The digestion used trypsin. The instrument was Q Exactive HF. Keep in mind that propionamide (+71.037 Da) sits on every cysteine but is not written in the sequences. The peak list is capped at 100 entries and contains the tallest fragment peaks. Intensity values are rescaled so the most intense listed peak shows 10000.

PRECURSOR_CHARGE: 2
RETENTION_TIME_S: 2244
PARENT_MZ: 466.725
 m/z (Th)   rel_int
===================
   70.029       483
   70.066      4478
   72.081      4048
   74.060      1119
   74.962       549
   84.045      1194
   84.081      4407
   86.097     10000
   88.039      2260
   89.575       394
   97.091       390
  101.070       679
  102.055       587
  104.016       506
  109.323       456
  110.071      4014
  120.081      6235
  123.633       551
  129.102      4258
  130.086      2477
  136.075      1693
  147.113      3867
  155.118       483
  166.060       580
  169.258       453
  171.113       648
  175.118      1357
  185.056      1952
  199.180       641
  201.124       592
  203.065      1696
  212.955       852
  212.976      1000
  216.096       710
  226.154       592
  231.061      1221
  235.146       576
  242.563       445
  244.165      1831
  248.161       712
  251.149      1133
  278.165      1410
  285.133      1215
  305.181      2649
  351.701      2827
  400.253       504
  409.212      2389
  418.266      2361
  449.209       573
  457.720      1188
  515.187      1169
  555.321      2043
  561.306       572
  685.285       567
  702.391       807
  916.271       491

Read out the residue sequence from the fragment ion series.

A precursor at m/z 466.725 with charge 2+ means a neutral mass of 931.435 Da.

Beginning at water plus a proton (19.018), read the y ions from the C-terminus:
y1 147.113: +128.095 = K
y2 248.161: +101.048 = T
y3 305.181: +57.020 = G
y4 418.266: +113.085 = L/I
y5 555.321: +137.055 = H
y6 702.391: +147.070 = F
From the final y ion to the full peptide (MH+): 230.05 = perhaps D + D

The b series is read from the N-terminus and starts from a proton (1.007):
b2 231.061: +230.054 = perhaps D + D
b4 515.187: +284.126 = tentatively F + H, order unknown
b6 685.285: +170.098 = tentatively A + V, or G + L/I, order unknown
The whole peptide (MH+ - H2O) lies 229.15 above the last b ion, matching tentatively K + T, order unknown

These singly charged ions give only part of the sequence: {230.054}FHLGTK. L = Leu or Ile.

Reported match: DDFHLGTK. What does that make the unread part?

- DD: calculated 230.054, observed 230.054
Its calculated mass is 931.440 Da, and the precursor gives 931.435.

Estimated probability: 0.99
Annotated peaks: imm(T) at 74.060; imm(K-NH3) at 84.081; imm(L/I) at 86.097; a1 at 88.039; imm(H) at 110.071; imm(F) at 120.081; y1-H2O at 129.102; y1-NH3 at 130.086; y1 at 147.113; internal LG at 171.113; y4-NH3²⁺ at 201.124; a2 at 203.065; b2 at 231.061; y2 at 248.161; internal HL at 251.149; y5²⁺ at 278.165; internal FH at 285.133; y3 at 305.181; y6²⁺ at 351.701; y4-H2O at 400.253; y7²⁺ at 409.212; y4 at 418.266; prec-H2O²⁺ at 457.720; b4 at 515.187; y5 at 555.321; b6 at 685.285; y6 at 702.391